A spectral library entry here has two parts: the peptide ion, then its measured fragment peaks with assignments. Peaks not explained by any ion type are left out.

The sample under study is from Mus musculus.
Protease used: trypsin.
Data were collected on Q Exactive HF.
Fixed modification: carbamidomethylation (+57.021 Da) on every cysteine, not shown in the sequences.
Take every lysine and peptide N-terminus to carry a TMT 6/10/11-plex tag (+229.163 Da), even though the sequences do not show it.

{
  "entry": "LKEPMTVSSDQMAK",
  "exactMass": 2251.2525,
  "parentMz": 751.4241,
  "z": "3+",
  "msms": [[230.17, 999, "whole tag"], [244.09, 49, "DQ internal"], [315.26, 86, "a1"], [343.25, 124, "b1"], [350.76, 68, "b2++"], [376.28, 436, "y1"], [415.28, 278, "b3++"], [447.31, 426, "y2"], [463.81, 180, "b4++"], [487.31, 39, "KE internal"], [529.33, 269, "b5++"], [570.85, 186, "b6-H2O++"], [578.35, 208, "y3"], [579.85, 245, "b6++"], [620.38, 33, "b7-H2O++"], [629.39, 91, "b7++"], [663.90, 31, "b8-H2O++"], [664.40, 44, "b8-H2O++ 13C"], [672.90, 72, "b8++"], [689.38, 137, "y4-NH3"], [700.51, 83, "b2"], [706.41, 182, "y4"], [773.93, 96, "b10++"], [801.56, 54, "a3"], [821.44, 54, "y5"], [829.55, 142, "b3"], [908.47, 67, "y6"], [995.50, 132, "y7"], [1057.65, 34, "b5"], [1094.57, 31, "y8"], [1195.62, 33, "y9"], [1423.71, 40, "y11"]]
}
Est. probability: 0.99